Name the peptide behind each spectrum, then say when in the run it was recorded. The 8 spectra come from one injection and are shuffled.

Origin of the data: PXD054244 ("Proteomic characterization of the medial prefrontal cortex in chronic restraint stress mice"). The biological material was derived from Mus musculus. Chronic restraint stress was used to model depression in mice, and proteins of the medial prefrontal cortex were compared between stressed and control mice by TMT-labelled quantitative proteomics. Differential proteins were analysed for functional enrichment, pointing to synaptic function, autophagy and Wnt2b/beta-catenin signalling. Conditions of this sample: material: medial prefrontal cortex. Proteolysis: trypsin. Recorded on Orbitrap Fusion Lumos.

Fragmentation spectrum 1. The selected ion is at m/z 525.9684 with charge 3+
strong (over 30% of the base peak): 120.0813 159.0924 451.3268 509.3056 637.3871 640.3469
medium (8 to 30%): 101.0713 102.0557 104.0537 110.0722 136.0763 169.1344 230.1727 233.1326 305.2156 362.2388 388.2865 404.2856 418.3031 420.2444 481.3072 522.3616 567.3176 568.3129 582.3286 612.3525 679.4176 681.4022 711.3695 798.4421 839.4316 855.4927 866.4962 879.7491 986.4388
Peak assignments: 451.33 y1 | 522.36 y2 | 637.39 y3 | 362.24 b1 | 509.31 b2 | 640.35 b3 | 481.31 a2 | 612.35 a3 | 104.05 M immonium | 120.08 F immonium | 159.09 W immonium | 305.22 whole tag
Sequence: [+304.2071]-GFMWLDAK[+304.2071] - 98%
Elution time: 51.8 minutes

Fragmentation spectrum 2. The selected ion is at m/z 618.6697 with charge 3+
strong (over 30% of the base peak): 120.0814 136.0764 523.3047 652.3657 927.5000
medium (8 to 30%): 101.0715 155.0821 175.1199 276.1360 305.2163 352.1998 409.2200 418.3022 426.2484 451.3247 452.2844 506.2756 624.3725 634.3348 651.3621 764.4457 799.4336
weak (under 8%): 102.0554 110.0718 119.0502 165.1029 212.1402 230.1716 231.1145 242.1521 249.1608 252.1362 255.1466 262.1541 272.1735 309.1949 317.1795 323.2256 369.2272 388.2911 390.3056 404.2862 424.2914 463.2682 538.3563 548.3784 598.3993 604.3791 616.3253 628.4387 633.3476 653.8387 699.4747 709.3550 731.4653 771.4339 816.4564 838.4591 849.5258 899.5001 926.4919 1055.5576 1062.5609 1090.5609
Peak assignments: 175.12 y1 | 272.17 y2 | 369.23 y3 | 426.25 y4 | 523.30 y5 | 262.15 y5 2+ | 651.36 y6 | 764.45 y7 | 1055.56 y9 | 452.28 b1 | 652.37 b3 | 799.43 b4 | 927.50 b5 | 1090.56 b6 | 255.15 y2-NH3 | 352.20 y3-NH3 | 409.22 y4-NH3 | 506.28 y5-NH3 | 634.33 y6-NH3 | 424.29 a1 | 624.37 a3 | 899.50 a5 | 1062.56 a6 | 155.08 int. PG | 242.15 int. LQ | 252.14 int. PGP | 276.14 int. FQ | 101.07 Q immonium | 102.06 E immonium | 120.08 F immonium | 136.08 Y immonium | 305.22 whole tag
Sequence: [+304.2071]-FAEFQYLQPGPPR - 99%
Elution time: 47.8 minutes

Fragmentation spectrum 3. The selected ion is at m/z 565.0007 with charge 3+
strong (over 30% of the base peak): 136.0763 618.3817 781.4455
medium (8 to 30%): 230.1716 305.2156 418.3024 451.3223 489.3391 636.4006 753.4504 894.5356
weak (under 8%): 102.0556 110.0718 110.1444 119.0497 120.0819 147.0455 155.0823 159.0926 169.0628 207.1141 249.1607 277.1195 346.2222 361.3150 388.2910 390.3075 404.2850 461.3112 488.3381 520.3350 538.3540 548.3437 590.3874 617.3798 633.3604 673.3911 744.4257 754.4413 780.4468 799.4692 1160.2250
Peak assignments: 451.32 y1 | 636.40 y3 | 799.47 y4 | 418.30 b1 | 489.34 b2 | 618.38 b3 | 781.45 b4 | 894.54 b5 | 548.34 y2-NH3 | 390.31 a1 | 590.39 a3 | 753.45 a4 | 102.06 E immonium | 136.08 Y immonium | 305.22 whole tag
Sequence: [+304.2071]-LAEYLYANK[+304.2071] - 99%
Elution time: 48.0 minutes

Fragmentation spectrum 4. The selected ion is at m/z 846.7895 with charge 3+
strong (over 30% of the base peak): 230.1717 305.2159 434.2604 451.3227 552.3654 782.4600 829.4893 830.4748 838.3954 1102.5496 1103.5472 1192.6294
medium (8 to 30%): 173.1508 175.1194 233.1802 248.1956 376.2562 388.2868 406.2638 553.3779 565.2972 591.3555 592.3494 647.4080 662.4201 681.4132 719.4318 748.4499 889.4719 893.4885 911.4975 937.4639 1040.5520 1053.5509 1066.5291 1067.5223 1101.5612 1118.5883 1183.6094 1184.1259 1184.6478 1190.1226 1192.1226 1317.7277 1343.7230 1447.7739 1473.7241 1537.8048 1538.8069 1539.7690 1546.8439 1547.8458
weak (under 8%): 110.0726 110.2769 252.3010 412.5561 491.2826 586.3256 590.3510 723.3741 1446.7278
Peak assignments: 451.32 y1 | 552.37 y2 | 681.41 y3 | 782.46 y4 | 911.50 y5 | 1040.55 y6 | 434.26 b1 | 565.30 b2 | 723.37 b4 | 838.40 b5 | 937.46 b6 | 893.49 y5-H2O | 406.26 a1 | 305.22 whole tag
Sequence: [+304.2071]-EMGTDVEK[+304.2071]EETETK[+304.2071] - 99%
Elution time: 29.0 minutes

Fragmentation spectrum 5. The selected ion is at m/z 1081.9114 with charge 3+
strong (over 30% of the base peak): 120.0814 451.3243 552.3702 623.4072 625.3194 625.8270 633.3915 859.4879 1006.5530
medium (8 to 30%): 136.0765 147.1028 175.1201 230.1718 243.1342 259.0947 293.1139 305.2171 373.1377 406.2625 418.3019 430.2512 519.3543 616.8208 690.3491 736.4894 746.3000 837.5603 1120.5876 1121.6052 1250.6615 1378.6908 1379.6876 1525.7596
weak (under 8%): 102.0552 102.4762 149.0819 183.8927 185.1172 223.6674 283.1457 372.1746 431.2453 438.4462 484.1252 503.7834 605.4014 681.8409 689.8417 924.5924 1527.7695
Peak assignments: 451.32 y1 | 552.37 y2 | 623.41 y3 | 736.49 y4 | 406.26 b1 | 519.35 b2 | 633.39 b3 | 859.49 b5 | 1006.55 b6 | 1120.59 b7 | 1378.69 b9 | 1525.76 b10 | 605.40 a3 | 243.13 int. EI | 259.09 int. EE | 293.11 int. YE | 373.14 int. NEE | 746.30 int. PEFNEE | 102.06 E immonium | 120.08 F immonium | 136.08 Y immonium | 305.22 whole tag | 1379.69 b9 M+1
Sequence: [+304.2071]-TLNPEFNEEFFYEIELSTLATK[+304.2071] - 99%
Elution time: 59.8 minutes

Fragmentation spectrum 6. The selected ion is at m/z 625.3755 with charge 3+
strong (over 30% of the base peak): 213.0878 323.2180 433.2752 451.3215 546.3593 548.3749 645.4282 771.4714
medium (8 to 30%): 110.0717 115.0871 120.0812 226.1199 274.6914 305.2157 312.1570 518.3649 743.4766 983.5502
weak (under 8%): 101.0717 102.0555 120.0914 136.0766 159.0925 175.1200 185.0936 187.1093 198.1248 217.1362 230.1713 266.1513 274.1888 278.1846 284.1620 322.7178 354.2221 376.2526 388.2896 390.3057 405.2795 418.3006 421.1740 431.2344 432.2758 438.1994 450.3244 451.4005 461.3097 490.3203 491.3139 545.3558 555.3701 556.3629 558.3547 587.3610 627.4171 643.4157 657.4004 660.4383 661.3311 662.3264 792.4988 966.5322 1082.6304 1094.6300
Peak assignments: 451.32 y1 | 548.37 y2 | 274.69 y2 2+ | 645.43 y3 | 323.22 y3 2+ | 792.50 y4 | 433.28 b1 | 546.36 b2 | 643.42 b3 | 771.47 b4 | 983.55 b6 | 1082.63 b7 | 627.42 y3-H2O | 966.53 b6-NH3 | 405.28 a1 | 518.36 a2 | 743.48 a4 | 185.09 int. PD-CO | 198.12 int. PQ-CO | 213.09 int. PD | 226.12 int. PQ | 312.16 int. PDV | 438.20 int. PQPD | 101.07 Q immonium | 120.08 F immonium | 305.22 whole tag
Sequence: [+304.2071]-QIPQPDVFPPK[+304.2071] - 99%
Elution time: 41.8 minutes

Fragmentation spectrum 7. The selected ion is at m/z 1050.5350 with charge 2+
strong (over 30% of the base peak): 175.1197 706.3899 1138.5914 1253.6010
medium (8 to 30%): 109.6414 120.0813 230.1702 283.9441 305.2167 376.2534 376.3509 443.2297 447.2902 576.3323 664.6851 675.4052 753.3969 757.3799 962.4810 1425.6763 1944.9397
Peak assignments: 175.12 y1 | 706.39 y6 | 1138.59 y10 | 1425.68 y13 | 376.25 b1 | 447.29 b2 | 576.33 b3 | 675.41 b4 | 962.48 b7 | 443.23 y4-NH3 | 120.08 F immonium | 305.22 whole tag
Sequence: [+304.2071]-AAEVGDDFLGDFVVGER - 99%
Elution time: 55.8 minutes

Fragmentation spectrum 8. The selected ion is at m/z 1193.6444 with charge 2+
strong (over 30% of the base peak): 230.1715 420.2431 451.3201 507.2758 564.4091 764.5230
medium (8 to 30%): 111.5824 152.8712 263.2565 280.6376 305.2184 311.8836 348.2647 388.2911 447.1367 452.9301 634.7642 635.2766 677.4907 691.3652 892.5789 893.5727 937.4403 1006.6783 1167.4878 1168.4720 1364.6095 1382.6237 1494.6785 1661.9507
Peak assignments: 451.32 y1 | 564.41 y2 | 677.49 y3 | 764.52 y4 | 892.58 y5 | 420.24 b1 | 507.28 b2 | 691.37 b4 | 937.44 b6 | 1167.49 b8 | 1494.68 b11 | 447.14 int. DDDT | 305.22 whole tag
Sequence: [+304.2071]-DSPSMDDDTLLQSLLK[+304.2071] - 99%
Elution time: 58.0 minutes